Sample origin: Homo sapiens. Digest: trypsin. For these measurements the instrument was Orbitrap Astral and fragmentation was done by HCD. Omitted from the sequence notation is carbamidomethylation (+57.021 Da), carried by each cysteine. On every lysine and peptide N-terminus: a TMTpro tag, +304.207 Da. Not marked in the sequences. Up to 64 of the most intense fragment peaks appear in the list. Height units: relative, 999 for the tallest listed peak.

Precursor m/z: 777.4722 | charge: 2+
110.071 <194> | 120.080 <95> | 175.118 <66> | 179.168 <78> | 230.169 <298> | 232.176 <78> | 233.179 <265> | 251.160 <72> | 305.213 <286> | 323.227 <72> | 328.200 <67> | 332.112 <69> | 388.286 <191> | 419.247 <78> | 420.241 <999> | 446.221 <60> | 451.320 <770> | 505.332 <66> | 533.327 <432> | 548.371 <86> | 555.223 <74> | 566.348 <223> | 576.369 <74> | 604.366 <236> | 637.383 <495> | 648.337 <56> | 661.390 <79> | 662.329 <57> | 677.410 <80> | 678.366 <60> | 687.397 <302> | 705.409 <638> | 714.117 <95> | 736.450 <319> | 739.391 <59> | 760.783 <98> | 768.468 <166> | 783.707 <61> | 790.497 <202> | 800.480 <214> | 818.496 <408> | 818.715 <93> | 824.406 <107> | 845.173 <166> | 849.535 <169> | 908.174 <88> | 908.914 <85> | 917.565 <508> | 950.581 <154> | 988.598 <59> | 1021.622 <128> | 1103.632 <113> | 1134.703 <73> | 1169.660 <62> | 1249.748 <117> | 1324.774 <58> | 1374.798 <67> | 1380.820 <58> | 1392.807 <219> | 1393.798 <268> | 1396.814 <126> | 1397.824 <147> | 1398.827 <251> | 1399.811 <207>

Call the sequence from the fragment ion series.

The neutral mass calculated from the precursor m/z 777.4722 and charge 2+ is 1552.930 Da.

y ions in order from the C-terminus, measured from water plus a proton (19.018):
y1 451.320: +432.302 = K(+304.21)
y2 566.348: +115.028 = D
y3 637.383: +71.035 = A
y4 736.450: +99.067 = V
y5 849.535: +113.085 = L/I
y6 950.581: +101.046 = T
y7 1021.622: +71.041 = A
y8 1134.703: +113.081 = L/I
Remainder from the last y ion to MH+: 419.23 = D with the terminal +304.21

b ladder, read from the N-terminal end, beginning with a proton (1.007):
b1 420.241: +419.234 = D with the terminal +304.21
b2 533.327: +113.086 = L/I
b3 604.366: +71.039 = A
b4 705.409: +101.043 = T
b5 818.496: +113.087 = L/I
b6 917.565: +99.069 = V
b7 988.598: +71.033 = A
b8 1103.632: +115.034 = D
The gap from the last b ion to the whole peptide (MH+, less water) is 432.29, which corresponds to K(+304.21)

The peptide that matches is DIATIVADK, with a calculated mass of 1552.932 Da. Telling L from I takes more than these masses.

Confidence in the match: 99%
Identified fragments: y1 at 451.320; y2 at 566.348; y3 at 637.383; y4 at 736.450; y5 at 849.535; y6 at 950.581; y7 at 1021.622; y8 at 1134.703; b1 at 420.241; b2 at 533.327; b3 at 604.366; b4 at 705.409; b5 at 818.496; b6 at 917.565; b7 at 988.598; b8 at 1103.632; b4-H2O at 687.397; b5-H2O at 800.480; a2 at 505.332; a3 at 576.369; a4 at 677.410; a5 at 790.497; p-H2O++ at 768.468; intact tag at 305.213